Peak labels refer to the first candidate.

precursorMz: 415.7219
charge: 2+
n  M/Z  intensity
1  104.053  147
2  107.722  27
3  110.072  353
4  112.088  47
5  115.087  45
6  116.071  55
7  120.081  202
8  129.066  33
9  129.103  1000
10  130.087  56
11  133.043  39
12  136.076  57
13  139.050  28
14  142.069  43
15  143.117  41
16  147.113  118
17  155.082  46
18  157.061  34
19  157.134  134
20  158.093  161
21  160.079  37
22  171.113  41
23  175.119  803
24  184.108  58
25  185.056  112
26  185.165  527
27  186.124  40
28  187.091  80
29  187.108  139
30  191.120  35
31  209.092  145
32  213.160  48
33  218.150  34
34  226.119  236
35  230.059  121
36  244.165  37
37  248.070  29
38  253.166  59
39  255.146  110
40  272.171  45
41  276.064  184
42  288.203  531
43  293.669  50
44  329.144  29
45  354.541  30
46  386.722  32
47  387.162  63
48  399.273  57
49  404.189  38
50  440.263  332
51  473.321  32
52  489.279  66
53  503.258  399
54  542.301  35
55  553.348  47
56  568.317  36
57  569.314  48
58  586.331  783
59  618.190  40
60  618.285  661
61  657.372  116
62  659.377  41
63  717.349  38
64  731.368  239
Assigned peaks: 175.119 (y1) | 404.189 (y3) | 503.258 (y4) | 618.285 (y5) | 731.368 (y6) | 213.160 (b2) | 158.093 (y1-17) | 387.162 (y3-17) | 185.165 (a2) | 329.144 (internal DVN) | 112.088 (imm R-17)
Match: VLDVNDR
P(correct): 99%
Other candidates: none in contention
Molecular formula: C34H59N11O13
Monoisotopic mass: 829.4294 Da
Precursor mass error: -0.2 ppm
Bond coverage: 5 of 6
Protein: C-1-tetrahydrofolate synthase, cytoplasmic (NCU03877, V5IKQ3)
Neutral mass: 829.429 Da
Order taken from the database: N5-D6

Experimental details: The sample analysed here came from Neurospora crassa. enzyme=trypsin. The peptides were measured on Q Exactive.